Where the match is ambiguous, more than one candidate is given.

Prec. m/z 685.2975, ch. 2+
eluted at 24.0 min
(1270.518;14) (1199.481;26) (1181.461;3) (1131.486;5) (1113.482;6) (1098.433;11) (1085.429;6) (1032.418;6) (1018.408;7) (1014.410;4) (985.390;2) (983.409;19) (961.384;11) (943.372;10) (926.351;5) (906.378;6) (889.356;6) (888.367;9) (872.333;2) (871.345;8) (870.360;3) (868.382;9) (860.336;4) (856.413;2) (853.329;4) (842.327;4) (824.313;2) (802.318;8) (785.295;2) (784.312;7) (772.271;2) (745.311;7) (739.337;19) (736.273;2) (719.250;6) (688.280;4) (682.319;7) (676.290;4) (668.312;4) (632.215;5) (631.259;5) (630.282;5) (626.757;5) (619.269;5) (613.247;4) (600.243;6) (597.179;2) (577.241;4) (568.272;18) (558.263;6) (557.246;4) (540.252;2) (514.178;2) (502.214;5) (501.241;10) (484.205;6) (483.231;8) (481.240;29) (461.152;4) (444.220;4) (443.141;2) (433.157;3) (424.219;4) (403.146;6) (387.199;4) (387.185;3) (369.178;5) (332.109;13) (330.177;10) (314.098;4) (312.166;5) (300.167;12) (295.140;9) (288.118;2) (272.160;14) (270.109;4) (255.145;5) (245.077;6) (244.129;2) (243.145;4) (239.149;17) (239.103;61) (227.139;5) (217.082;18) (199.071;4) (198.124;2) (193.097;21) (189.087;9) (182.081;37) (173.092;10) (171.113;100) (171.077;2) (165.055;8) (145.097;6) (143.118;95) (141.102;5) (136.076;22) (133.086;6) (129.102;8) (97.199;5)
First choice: VATDDEGNSK(+114.04)GY [confident]
Mods: a diglycine remnant of ubiquitin on K10
Chemical formula: C55H84N16O25
Precursor mass error: +0.8 ppm
Bond coverage: 11 of 11
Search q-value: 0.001
Taxon: Caenorhabditis elegans
Peptide ends: one end was not made by the enzyme
Peaks accounted for: {"imm(Y)": 136.076, "a2": 143.118, "int(AT-CO)": 145.097, "b2": 171.113, "int(AT)": 173.092, "y1": 182.081, "int(TD-CO)": 189.087, "int(TD-H2O)": 199.071, "int(TD)": 217.082, "y2": 239.103, "int(DE)": 245.077, "int(ATD-H2O)": 270.109, "b3": 272.160, "int(ATD)": 288.118, "int(K(+114.04)G)": 300.167, "int(SK(+114.04)-H2O)": 312.166, "int(TDD-H2O)": 314.098, "int(SK(+114.04))": 330.177, "int(TDD)": 332.109, "b4-H2O": 369.178, "b4": 387.185, "int(SK(+114.04)G)": 387.199, "int(ATDD)": 403.146, "int(NSK(+114.04))": 444.220, "int(TDDE)": 461.152, "y3": 481.240, "b5-H2O": 484.205, "int(GNSK(+114.04))": 501.241, "b5": 502.214, "b10-H2O²⁺": 557.246, "y4": 568.272, "y10²⁺": 600.243, "b6-H2O": 613.247, "y11-H2O²⁺": 626.757, "b6": 631.259, "p-H2O²⁺": 676.290, "y5": 682.319, "b7": 688.280, "y6": 739.337, "b8-H2O": 784.312, "b8-NH3": 785.295, "b8": 802.318, "y7": 868.382, "b9-H2O": 871.345, "b9-NH3": 872.333, "b9": 889.356, "y8": 983.409, "y9": 1098.433, "b10-H2O": 1113.482, "b10": 1131.486, "y10-H2O": 1181.461, "y10": 1199.481, "y11": 1270.518}

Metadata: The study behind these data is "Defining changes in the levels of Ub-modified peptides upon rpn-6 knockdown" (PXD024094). The biological material was derived from Caenorhabditis elegans. Study of how proteasome loss changes ubiquitinated peptides in young adult Caenorhabditis elegans. Day-5 adult worms were fed control vector RNAi or rpn-6 RNAi, and diGly-modified peptides were enriched and quantified label-free. Sample conditions: material: whole worms; genotype: wild type; time: day 5 of adulthood; extract: diGly (K-ε-GG) peptide enrichment; treatment: rpn-6 RNAi. Digestion enzyme: trypsin. Mass spectrometer Q Exactive HF, fragmentation HCD.